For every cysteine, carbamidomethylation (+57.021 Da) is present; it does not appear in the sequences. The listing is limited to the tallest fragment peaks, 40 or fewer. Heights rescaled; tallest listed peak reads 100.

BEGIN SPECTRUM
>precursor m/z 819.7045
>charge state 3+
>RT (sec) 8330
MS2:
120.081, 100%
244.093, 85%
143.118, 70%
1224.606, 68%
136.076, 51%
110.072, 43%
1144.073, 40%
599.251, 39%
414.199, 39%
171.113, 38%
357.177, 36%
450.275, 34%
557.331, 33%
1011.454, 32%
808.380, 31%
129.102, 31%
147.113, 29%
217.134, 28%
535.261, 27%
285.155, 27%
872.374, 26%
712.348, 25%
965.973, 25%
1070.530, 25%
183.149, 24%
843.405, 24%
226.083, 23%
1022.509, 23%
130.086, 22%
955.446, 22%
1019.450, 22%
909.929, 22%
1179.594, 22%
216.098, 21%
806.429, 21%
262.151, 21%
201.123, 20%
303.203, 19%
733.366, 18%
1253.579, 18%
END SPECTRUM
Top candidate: YGYVHLYDIENAFCIYM(+15.99)NR - fairly confident, 90%
Formula: C112H157N27O32S2
Calculated monoisotopic mass: 2456.0929 Da
Matched intensity: 34%
Order not fixed by the main ion series: Y1-L6, Y7-D8, I9-E10, N11-A12, I15-R19
Ions assigned:
110.072  H immonium
120.081  F immonium
136.076  Y immonium
357.177  internal IEN
535.261  y(4)-CH4SO
712.348  y(5)
733.366  b(6)
808.380  y(6)-CH4SO
872.374  y(6)
955.446  y(7)-CH4SO
1011.454  b(8)
1019.450  y(7)
1253.579  b(10)

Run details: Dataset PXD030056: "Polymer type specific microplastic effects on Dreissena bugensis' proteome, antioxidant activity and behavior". Organism: Dreissena rostriformis bugensis. Experimental condition: material: digestive gland. Digestion enzyme: trypsin. Analysis was carried out on Q Exactive HF-X.